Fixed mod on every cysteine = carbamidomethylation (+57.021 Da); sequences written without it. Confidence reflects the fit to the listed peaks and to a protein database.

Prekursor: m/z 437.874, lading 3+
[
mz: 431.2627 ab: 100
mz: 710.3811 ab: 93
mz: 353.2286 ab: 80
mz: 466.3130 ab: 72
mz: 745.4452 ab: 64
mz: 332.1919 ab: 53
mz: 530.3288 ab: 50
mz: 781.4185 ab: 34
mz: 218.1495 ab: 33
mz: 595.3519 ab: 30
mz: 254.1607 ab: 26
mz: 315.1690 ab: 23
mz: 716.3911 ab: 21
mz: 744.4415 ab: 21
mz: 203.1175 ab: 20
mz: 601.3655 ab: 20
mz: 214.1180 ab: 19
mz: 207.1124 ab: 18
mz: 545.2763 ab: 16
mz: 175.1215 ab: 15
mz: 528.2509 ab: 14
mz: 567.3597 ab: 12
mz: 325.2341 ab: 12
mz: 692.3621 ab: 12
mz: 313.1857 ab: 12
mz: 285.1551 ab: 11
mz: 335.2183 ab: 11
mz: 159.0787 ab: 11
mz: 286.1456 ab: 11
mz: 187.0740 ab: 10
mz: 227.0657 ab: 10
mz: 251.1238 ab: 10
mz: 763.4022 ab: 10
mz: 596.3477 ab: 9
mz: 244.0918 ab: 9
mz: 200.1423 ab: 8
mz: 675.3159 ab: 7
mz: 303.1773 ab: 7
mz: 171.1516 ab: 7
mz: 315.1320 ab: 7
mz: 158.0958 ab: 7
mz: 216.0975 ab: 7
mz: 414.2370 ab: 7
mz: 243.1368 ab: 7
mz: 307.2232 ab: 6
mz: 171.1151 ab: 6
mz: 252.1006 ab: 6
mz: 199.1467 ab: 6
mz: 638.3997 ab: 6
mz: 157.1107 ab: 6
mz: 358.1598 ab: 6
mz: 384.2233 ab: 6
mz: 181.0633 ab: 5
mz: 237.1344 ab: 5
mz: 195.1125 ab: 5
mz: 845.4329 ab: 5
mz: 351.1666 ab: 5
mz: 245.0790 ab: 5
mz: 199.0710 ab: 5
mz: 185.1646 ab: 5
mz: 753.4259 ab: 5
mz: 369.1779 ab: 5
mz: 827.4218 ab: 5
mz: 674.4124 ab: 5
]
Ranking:
* SFNEAAFNGAQR | strong, 90%
Modified residues: none
Chemical formula: C56H82N18O19
Explained intensity: 8%
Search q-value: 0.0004
From protein: Sugar ABC transporter, periplasmic sugar-binding protein (SPO0379, Q5LXG2)
Residues: 38-49
Fragment assignments:
m/z 175.1215: y1
m/z 207.1124: a2
m/z 286.1456: y2-NH3
m/z 303.1773: y2
m/z 528.2509: y5-NH3
m/z 545.2763: y5
m/z 675.3159: y6-NH3
Another precursor seems to contribute: RPVLEDAVVNAK [z=3] - y2 218.1495, b2 254.1607, y3 332.1919, b3 353.2286, y4 431.2627, b4 466.3130, y5 530.3288, b5 595.3519, y6 601.3655, b6 710.3811, y7 716.3911, b7 781.4185, y8 845.4329

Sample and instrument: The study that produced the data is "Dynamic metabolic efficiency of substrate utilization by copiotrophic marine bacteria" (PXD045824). Species listed for the study: Alteromonas macleodii and Ruegeria pomeroyi DSS-3. Recorded for this sample: strain: DSS-3; material: cells; medium: acetate. Digestion of the proteins employed trypsin. Recorded on Orbitrap Fusion.